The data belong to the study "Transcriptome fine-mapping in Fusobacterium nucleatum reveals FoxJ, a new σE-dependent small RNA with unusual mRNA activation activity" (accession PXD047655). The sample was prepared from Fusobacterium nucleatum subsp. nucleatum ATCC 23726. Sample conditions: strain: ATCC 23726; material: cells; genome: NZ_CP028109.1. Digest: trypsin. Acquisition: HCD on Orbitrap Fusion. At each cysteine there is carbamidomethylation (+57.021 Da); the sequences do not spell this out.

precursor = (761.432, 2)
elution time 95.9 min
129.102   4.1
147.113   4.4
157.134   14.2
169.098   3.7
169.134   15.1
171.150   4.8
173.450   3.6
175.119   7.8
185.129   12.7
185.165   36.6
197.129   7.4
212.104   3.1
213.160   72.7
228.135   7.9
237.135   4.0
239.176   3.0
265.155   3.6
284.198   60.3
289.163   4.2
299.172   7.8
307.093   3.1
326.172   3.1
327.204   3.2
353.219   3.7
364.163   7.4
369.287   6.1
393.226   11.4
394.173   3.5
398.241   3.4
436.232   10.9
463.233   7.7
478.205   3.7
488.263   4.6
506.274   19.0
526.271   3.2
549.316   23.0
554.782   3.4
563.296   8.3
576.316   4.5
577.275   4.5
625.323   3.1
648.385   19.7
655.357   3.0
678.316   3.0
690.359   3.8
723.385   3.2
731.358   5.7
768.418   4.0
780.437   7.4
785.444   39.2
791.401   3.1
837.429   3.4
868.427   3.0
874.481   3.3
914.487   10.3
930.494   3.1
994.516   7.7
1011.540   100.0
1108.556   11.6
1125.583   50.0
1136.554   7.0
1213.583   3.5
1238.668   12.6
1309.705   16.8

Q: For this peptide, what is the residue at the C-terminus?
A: It is arginine (R).

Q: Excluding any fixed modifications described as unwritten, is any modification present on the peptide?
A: No, nothing to report.

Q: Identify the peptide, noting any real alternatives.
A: VLAINPEHVLFNR
Confidence in the match: 99%

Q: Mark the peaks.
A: internal LA-CO (157.134), y1 (175.119), internal LA (185.129), a2 (185.165), internal NP (212.104), b2 (213.160), internal IN (228.135), internal HV (237.135), b3 (284.198), y2 (289.163), internal AIN (299.172), internal PEH (364.163), y6(2+) (393.226), y3 (436.232), internal PEHV (463.233), internal NPEH (478.205), y8(2+) (506.274), y4 (549.316), y9-NH3(2+) (554.782), y9(2+) (563.296), internal PEHVL (576.316), y5 (648.385), y11(2+) (655.357), internal PEHVLF (723.385), y6-NH3 (768.418), y6 (785.444), b8 (874.481), y7 (914.487), y8-NH3 (994.516), y8 (1011.540), y9-NH3 (1108.556), y9 (1125.583), y10 (1238.668), y11 (1309.705)